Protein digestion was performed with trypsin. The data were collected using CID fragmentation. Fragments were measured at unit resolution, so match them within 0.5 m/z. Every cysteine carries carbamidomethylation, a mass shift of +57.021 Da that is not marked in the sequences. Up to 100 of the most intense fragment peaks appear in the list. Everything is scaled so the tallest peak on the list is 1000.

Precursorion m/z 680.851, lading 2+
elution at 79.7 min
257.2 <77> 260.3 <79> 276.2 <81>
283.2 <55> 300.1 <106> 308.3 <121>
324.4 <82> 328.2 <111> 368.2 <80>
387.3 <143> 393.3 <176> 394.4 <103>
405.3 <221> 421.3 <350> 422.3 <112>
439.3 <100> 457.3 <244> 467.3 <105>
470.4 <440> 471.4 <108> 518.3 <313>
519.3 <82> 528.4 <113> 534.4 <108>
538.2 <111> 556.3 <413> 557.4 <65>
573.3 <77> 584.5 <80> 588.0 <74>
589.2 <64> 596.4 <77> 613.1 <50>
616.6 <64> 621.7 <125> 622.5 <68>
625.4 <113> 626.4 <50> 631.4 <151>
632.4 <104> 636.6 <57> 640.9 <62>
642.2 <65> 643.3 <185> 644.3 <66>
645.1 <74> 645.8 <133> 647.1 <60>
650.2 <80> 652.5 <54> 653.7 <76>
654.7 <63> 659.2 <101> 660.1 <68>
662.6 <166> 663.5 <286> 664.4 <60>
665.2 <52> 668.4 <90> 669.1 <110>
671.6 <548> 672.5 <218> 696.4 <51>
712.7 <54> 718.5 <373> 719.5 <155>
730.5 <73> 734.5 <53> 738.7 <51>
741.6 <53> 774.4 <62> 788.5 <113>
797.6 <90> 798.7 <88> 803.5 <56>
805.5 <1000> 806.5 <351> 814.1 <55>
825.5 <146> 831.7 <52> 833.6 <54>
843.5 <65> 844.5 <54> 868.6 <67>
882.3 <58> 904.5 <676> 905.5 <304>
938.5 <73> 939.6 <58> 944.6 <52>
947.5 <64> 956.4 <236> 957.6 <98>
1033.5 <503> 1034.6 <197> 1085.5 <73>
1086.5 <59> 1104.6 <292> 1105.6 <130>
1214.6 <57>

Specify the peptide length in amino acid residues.
Residues: 14.

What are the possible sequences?
AGGAAEVSSILEEK (near certain)

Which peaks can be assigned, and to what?
805.5: y7, 904.5: y8, 671.6: parent-H2O 2+, 1033.5: y9, 556.3: b7, 718.5: y6, 806.5: y7 iso1, 518.3: y4, 905.5: y8 iso1, 1104.6: y10, 457.3: b6, 956.4: b11, 405.3: y3, 1034.6: y9 iso1, 643.3: b8, 719.5: y6 iso1, 631.4: y5, 825.5: b10-H2O, 1105.6: y10 iso1, 625.4: b8-H2O, 538.2: b7-H2O, 328.2: b5, 300.1: a5, 957.6: b11 iso1, 519.3: y4 iso1, 276.2: y2, 257.2: b4, 1085.5: b12, 938.5: b11-H2O, 644.3: b8 iso1, 843.5: b10, 557.4: b7 iso1, 626.4: b8-H2O iso1

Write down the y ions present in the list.
y2, y3, y4, y5, y6, y7, y8, y9 and y10.

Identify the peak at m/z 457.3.
The peak at m/z 457.3 belongs to b6, i.e. the first 6 residues (AGGAAE), charge 1+.

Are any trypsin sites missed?
There are none.

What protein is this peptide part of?
ATP synthase subunit alpha (CGI_10024501, K1R6Z7), residues 45 to 58; it is shared, with other genes numbering 1.